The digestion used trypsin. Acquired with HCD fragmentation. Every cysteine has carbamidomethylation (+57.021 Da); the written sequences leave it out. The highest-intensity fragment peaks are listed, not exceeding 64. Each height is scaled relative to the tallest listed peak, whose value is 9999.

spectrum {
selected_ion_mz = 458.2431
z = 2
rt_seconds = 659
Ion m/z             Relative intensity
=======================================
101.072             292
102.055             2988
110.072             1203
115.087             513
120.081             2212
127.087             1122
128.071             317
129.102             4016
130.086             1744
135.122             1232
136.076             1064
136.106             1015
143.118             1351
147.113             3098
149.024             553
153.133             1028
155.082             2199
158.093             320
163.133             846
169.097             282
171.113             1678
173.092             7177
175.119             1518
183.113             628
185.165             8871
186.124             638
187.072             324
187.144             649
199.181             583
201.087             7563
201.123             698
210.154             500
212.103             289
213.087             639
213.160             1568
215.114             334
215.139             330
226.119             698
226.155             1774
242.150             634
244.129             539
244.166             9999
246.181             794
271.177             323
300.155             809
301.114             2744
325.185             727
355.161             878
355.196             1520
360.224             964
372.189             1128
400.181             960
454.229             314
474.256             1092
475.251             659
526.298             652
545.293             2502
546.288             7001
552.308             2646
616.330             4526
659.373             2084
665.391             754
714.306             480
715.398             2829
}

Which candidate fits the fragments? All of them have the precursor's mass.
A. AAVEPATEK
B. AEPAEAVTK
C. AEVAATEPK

Candidate C. The b and y ion matches total 3 for A, 3 for B and 8 for C.

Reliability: very strong, 99%
Labelled peaks: [(147.113, "y1"), (244.166, "y2"), (474.256, "y4"), (545.293, "y5"), (616.330, "y6"), (715.398, "y7"), (201.087, "b2"), (300.155, "b3"), (129.102, "y1-H2O"), (130.086, "y1-NH3"), (226.155, "y2-H2O"), (355.196, "y3-H2O"), (173.092, "a2"), (226.119, "int(AAT-H2O)"), (242.150, "int(VAA)"), (244.129, "int(AAT)"), (102.055, "E immonium")]